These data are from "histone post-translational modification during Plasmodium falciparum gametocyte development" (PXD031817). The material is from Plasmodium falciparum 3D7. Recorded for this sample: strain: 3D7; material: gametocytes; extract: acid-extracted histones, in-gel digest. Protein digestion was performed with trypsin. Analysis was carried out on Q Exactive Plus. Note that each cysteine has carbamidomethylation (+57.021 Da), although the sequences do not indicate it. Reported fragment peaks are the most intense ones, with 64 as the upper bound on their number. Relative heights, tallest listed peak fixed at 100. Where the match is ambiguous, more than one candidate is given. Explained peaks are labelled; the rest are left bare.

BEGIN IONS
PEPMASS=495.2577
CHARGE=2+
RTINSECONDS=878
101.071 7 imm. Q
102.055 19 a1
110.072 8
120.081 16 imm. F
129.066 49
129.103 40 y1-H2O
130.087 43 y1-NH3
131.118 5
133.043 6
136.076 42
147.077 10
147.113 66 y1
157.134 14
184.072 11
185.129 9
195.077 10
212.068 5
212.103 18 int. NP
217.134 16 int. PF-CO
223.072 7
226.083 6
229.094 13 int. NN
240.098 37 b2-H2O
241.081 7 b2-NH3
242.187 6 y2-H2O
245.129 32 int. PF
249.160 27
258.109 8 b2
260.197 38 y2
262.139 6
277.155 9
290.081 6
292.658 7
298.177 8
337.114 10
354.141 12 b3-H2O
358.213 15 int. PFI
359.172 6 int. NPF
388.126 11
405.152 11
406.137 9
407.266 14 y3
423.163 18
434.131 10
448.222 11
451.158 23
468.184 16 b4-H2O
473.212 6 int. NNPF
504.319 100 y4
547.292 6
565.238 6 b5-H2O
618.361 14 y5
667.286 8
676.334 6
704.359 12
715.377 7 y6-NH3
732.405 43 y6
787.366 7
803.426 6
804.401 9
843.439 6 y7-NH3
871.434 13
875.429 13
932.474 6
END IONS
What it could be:
  EQNNPFIK, very strong
Formula: C44H68N12O14
Calculated monoisotopic mass: 988.4978 Da
Mass error: +3.1 ppm
Measured neutral mass: 988.501 Da